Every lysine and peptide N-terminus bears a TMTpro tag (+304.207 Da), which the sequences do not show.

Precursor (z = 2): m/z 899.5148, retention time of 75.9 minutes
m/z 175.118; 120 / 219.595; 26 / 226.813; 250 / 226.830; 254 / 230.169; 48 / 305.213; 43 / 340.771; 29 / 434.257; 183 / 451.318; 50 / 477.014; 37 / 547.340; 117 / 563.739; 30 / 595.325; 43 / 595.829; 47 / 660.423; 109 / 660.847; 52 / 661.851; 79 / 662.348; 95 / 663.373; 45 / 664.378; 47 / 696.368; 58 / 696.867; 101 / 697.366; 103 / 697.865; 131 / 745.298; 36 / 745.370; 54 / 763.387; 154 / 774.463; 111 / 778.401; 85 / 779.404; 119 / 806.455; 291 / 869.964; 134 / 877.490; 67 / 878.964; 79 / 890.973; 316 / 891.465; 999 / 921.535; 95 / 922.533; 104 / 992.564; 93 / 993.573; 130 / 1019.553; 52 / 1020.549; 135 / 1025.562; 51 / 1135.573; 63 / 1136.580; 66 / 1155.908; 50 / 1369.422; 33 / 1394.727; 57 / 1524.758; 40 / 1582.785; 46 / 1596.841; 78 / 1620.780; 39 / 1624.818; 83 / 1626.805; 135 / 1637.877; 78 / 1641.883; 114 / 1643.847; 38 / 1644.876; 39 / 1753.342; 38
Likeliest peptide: EILNFAPEEK (firm)
Modified residues: only the fixed ones | Monoisotopic mass: 1797.0169 Da | Error: -1.1 ppm | Taxon: Bdellovibrio bacteriovorus
Peaks accounted for: 305.213 is cleaved tag, 434.257 is b1, 451.318 is y1, 547.340 is b2, 660.423 is b3, 774.463 is b4, 806.455 is y4, 877.490 is y5, 921.535 is b5, 922.533 is b5 13C, 992.564 is b6

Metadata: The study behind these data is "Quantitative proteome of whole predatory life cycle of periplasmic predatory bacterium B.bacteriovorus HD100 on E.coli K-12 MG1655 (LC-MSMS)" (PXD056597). Source organism: Bdellovibrio bacteriovorus HD100. The sample: strain: HD100 and K-12 MG1655; material: cell pellet; genotype: wild type; medium: Ca/HEPES buffer. Protein digestion was performed with trypsin. Analysis was carried out on Orbitrap Fusion Lumos.